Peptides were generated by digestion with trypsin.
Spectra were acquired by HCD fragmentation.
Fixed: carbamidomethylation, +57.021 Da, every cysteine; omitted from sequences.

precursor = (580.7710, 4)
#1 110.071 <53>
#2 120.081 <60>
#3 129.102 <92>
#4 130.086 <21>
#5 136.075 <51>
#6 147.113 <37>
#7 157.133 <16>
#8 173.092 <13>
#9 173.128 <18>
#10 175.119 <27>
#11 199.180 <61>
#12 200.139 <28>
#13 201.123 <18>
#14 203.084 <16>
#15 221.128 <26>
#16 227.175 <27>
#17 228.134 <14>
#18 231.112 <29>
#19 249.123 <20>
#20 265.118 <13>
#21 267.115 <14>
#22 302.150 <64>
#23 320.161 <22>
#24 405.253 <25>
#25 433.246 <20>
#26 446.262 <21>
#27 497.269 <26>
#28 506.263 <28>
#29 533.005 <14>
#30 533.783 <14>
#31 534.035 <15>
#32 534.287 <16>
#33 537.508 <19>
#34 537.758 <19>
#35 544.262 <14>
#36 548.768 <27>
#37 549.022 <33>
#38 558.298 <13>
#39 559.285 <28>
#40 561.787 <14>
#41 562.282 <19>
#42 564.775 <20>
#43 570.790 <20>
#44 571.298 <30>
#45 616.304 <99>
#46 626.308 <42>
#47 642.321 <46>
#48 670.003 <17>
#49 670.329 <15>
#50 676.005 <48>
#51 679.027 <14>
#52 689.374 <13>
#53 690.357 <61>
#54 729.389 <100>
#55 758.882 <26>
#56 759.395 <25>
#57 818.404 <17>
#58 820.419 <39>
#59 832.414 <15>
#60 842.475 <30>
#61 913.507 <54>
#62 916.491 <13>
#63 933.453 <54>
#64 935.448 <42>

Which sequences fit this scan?
M(ox)M(ox)TGGFFHKEEFRPSAPYR 99%

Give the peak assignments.
110.07 -> H immonium, 120.08 -> F immonium, 136.08 -> Y immonium, 175.12 -> y1+, 497.27 -> y8++, 506.26 -> y4+, 561.79 -> y9++, 564.78 -> precursor-CH4SO++++, 626.31 -> y10++, 642.32 -> y16+++, 676.01 -> y17+++, 690.36 -> y6+, 758.88 -> y12++, 832.41 -> y13++
Likely co-fragmented peptide: FTAIIGPNGSGK/2 at m/z 581.32, with 147.11 -> y1+, 249.12 -> b2+, 320.16 -> b3+, 433.25 -> b4+, 559.29 -> y6+, 616.30 -> y7+, 729.39 -> y8+, 842.48 -> y9+, 913.51 -> y10+